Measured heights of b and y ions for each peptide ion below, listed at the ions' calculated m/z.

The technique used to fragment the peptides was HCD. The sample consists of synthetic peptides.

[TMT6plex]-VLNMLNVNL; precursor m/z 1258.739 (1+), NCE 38
```
- m=1127.644 i=1.0 b8
- m=1013.602 i=4.0 b7
- m=914.533 i=29.0 b6
- m=800.490 i=25.0 b5
- m=687.406 i=54.0 b4
- m=556.366 i=100.0 b3
- m=442.323 i=43.0 b2
- m=329.239 i=64.0 b1
- m=246.145 i=1.0 y2
```

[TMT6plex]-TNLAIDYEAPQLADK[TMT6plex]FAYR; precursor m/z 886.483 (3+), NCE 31
```
- m=1744.896 i=10.0 b14
- m=1508.842 i=7.0 y11
- m=1437.805 i=42.0 y10
- m=1340.752 i=4.0 y9
- m=1242.165 i=22.0 b18^2
- m=1220.636 i=44.0 b9
- m=1212.694 i=9.0 y8
- m=1164.115 i=13.0 y18^2
- m=1160.633 i=8.0 b17^2
- m=1149.599 i=38.0 b8
- m=1107.094 i=8.0 y17^2
- m=1099.610 i=16.0 y7
- m=1051.580 i=16.0 b15^2
- m=1050.552 i=17.0 y16^2
- m=1028.573 i=8.0 y6
- m=1020.556 i=15.0 b7
- m=1015.033 i=12.0 y15^2
- m=958.491 i=11.0 y14^2
- m=913.546 i=11.0 y5
- m=900.978 i=67.0 y13^2
- m=857.493 i=93.0 b6
- m=819.446 i=8.0 y12^2
- m=754.925 i=52.0 y11^2
- m=742.466 i=31.0 b5
- m=719.406 i=79.0 y10^2
- m=629.382 i=37.0 b4
- m=606.851 i=5.0 y8^2
- m=558.345 i=22.0 b3
- m=556.288 i=6.0 y4
- m=514.790 i=3.0 y6^2
- m=457.276 i=100.0 y5^2
- m=445.261 i=10.0 b2
- m=409.219 i=3.0 y3
- m=338.182 i=5.0 y2
- m=331.218 i=11.0 b1
- m=175.119 i=20.0 y1
```

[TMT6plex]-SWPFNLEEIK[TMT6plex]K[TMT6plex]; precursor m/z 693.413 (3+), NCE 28
```
- m=1575.951 i=3.0 y9
- m=1478.898 i=3.0 y8
- m=1345.699 i=4.0 b9
- m=1331.830 i=6.0 y7
- m=1232.615 i=11.0 b8
- m=1217.787 i=5.0 y6
- m=1104.703 i=10.0 y5
- m=1103.572 i=10.0 b7
- m=974.530 i=8.0 b6
- m=881.519 i=22.0 y10^2
- m=861.446 i=25.0 b5
- m=851.982 i=12.0 b10^2
- m=846.618 i=12.0 y3
- m=788.479 i=100.0 y9^2
- m=747.403 i=13.0 b4
- m=739.953 i=10.0 y8^2
- m=733.534 i=19.0 y2
- m=666.419 i=16.0 y7^2
- m=609.397 i=11.0 y6^2
- m=552.855 i=10.0 y5^2
- m=503.282 i=63.0 b2
- m=488.334 i=27.0 y4^2
- m=423.812 i=28.0 y3^2
- m=376.276 i=29.0 y1
- m=367.270 i=7.0 y2^2
- m=317.202 i=55.0 b1
```

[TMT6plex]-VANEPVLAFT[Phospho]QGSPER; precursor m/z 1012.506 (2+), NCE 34
```
- m=1170.672 i=7.0 b9
- m=1023.604 i=33.0 b8
- m=952.567 i=34.0 b7
- m=839.482 i=43.0 b6
- m=740.414 i=11.0 b5
- m=673.326 i=33.0 y6
- m=643.361 i=100.0 b4
- m=545.268 i=16.0 y5
- m=514.319 i=43.0 b3
- m=488.246 i=8.0 y4
- m=401.214 i=32.0 y3
- m=400.276 i=51.0 b2
- m=329.239 i=70.0 b1
- m=175.119 i=42.0 y1
```

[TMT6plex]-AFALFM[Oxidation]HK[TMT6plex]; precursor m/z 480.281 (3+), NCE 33
```
- m=926.501 i=6.0 b6
- m=807.438 i=2.0 y4
- m=779.465 i=41.0 b5
- m=660.370 i=9.0 y3
- m=632.397 i=100.0 b4
- m=569.818 i=1.0 y7^2
- m=532.283 i=1.0 b7^2
- m=519.313 i=66.0 b3
- m=513.335 i=83.0 y2
- m=460.765 i=2.0 y5^2
- m=448.276 i=13.0 b2
- m=404.223 i=9.0 y4^2
- m=376.276 i=78.0 y1
- m=330.689 i=18.0 y3^2
- m=301.207 i=6.0 b1
- m=257.171 i=69.0 y2^2
```

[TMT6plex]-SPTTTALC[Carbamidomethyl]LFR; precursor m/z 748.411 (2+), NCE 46
```
- m=1179.619 i=17.0 y10
- m=1082.566 i=6.0 y9
- m=981.519 i=10.0 y8
- m=901.519 i=16.0 b7
- m=880.471 i=9.0 y7
- m=788.435 i=55.0 b6
- m=779.423 i=22.0 y6
- m=717.398 i=46.0 b5
- m=708.386 i=9.0 y5
- m=616.350 i=26.0 b4
- m=595.302 i=15.0 y4
- m=515.303 i=19.0 b3
- m=435.271 i=14.0 y3
- m=322.187 i=21.0 y2
- m=317.202 i=98.0 b1
- m=175.119 i=100.0 y1
```

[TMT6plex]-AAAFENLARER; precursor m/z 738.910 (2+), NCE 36
```
- m=1176.612 i=10.0 y10
- m=1173.658 i=7.0 b9
- m=1105.575 i=14.0 y9
- m=1034.538 i=13.0 y8
- m=1017.557 i=17.0 b8
- m=946.520 i=18.0 b7
- m=887.469 i=7.0 y7
- m=833.435 i=35.0 b6
- m=758.427 i=18.0 y6
- m=719.393 i=31.0 b5
- m=651.854 i=44.0 b10^2
- m=590.350 i=20.0 b4
- m=587.333 i=23.0 b9^2
- m=460.263 i=6.0 y3
- m=443.282 i=30.0 b3
- m=372.244 i=37.0 b2
- m=304.162 i=11.0 y2
- m=301.207 i=52.0 b1
- m=175.119 i=100.0 y1
```

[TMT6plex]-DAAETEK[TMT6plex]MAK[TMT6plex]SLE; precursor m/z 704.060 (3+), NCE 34
```
- m=907.512 i=18.3 y6
- m=883.492 i=29.6 y12^2
- m=847.974 i=23.9 y11^2
- m=846.404 i=19.7 b6
- m=812.455 i=7.0 y10^2
- m=776.472 i=18.3 y5
- m=747.934 i=19.7 y9^2
- m=705.434 i=18.3 y4
- m=703.374 i=71.8 b9^2
- m=697.410 i=7.0 y8^2
- m=667.855 i=21.1 b8^2
- m=632.889 i=29.6 y7^2
- m=616.314 i=35.2 b4
- m=602.335 i=26.8 b7^2
- m=487.271 i=23.9 b3
- m=416.234 i=32.4 b2
- m=345.197 i=100.0 b1
- m=148.060 i=7.0 y1
```

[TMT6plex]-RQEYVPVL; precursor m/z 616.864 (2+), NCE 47
```
- m=905.504 i=13.8 b5
- m=806.436 i=62.1 b4
- m=719.397 i=3.4 y6
- m=643.372 i=100.0 b3
- m=514.330 i=13.8 b2
- m=501.782 i=13.8 b6^2
- m=453.256 i=24.1 b5^2
- m=403.722 i=96.5 b4^2
- m=386.271 i=48.3 b1
- m=328.223 i=13.8 y3
- m=231.170 i=37.9 y2
- m=132.102 i=24.1 y1
```

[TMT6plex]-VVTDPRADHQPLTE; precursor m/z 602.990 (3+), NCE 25
```
- m=779.931 i=2.0 b12^2
- m=674.862 i=10.0 b10^2
- m=644.382 i=77.0 b4
- m=610.833 i=2.0 b9^2
- m=587.304 i=1.0 y5
- m=582.294 i=100.0 y10^2
- m=459.245 i=11.0 y4
- m=249.108 i=3.0 y2
```

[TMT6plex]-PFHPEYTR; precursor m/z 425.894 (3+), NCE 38
```
- m=802.384 i=2.0 y6
- m=665.325 i=50.0 y5
- m=611.350 i=18.0 b3
- m=568.273 i=61.0 y4
- m=474.291 i=100.0 b2
- m=439.230 i=51.0 y3
- m=419.226 i=4.0 b5^2
- m=401.696 i=1.0 y6^2
- m=333.166 i=25.0 y5^2
- m=327.223 i=5.0 b1
- m=306.179 i=4.0 b3^2
- m=276.167 i=7.0 y2
- m=175.119 i=34.0 y1
```

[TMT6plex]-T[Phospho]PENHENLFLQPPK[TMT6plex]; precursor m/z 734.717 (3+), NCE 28
```
- m=1017.424 i=1.0 b6
- m=958.592 i=4.0 y6
- m=896.483 i=2.0 y13^2
- m=888.381 i=1.0 b5
- m=816.885 i=24.0 b11^2
- m=811.524 i=8.0 y5
- m=752.855 i=24.0 b10^2
- m=751.323 i=3.0 b4
- m=726.414 i=2.0 y10^2
- m=698.440 i=12.0 y4
- m=696.313 i=41.0 b9^2
- m=637.280 i=2.0 b3
- m=622.779 i=52.0 b8^2
- m=570.381 i=100.0 y3
- m=566.237 i=36.0 b7^2
- m=509.216 i=9.0 b6^2
- m=473.328 i=22.0 y2
- m=444.694 i=4.0 b5^2
- m=411.184 i=14.0 b1
- m=376.276 i=28.0 y1
- m=285.694 i=18.0 y3^2
- m=237.168 i=4.0 y2^2
```